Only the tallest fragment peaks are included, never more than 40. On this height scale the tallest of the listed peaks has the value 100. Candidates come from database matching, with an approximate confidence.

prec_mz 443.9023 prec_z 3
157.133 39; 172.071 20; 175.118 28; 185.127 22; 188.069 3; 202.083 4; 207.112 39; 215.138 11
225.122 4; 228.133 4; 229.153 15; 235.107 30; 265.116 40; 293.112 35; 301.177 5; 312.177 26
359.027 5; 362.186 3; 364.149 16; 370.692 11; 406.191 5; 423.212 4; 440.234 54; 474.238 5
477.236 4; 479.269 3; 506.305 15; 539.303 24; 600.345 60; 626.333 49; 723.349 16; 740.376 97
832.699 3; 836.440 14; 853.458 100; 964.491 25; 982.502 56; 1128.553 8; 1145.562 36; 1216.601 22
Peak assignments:
y7 853.458
y6 740.376
y8 982.502
y3 440.234
y5 626.333
int YE-CO 265.116
a2 157.133
int AY-CO 207.112
y9 1145.562
int YE 293.112
int AY 235.107
y1 175.118
y2 312.177
y8-H2O 964.491
y4 539.303
y10 1216.601
b2 185.127
y6-NH3 723.349
int AYE 364.149
y7-NH3 836.440
y6^2+ 370.692
int LN 228.133
y3-NH3 423.212
int NS 202.083
b4 477.236
ID: IAYELNSVQHR
Confidence: near certain
PTMs: none; Mass error: +1.0 ppm; Matched intensity: 83%; Cleavages seen: 10 of 10; From protein: Acetyl-CoA carboxylase 1 (ACACA, Q13085); Residues: 1159-1169; Species: Homo sapiens; Order not fixed by the main ion series: none

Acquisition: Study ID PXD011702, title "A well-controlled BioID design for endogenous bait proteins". The sample under study is from Homo sapiens. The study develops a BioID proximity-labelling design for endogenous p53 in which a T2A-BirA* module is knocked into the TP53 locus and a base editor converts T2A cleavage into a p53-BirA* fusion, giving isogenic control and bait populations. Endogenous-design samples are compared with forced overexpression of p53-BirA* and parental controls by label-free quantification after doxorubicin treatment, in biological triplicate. The sample: strain: HCT116; material: cells; treatment: doxorubicin and biotin; dose: doxorubicin 1 µM; biotin 50 µM; time: 24 h; medium: McCoy's 5A with dialyzed FBS; extract: streptavidin enrichment of biotinylated proteins. Digested with trypsin. The instrument in this experiment was Q Exactive. The peak lists were processed by MaxQuant, which moves fragments of known charge to their 1+ m/z.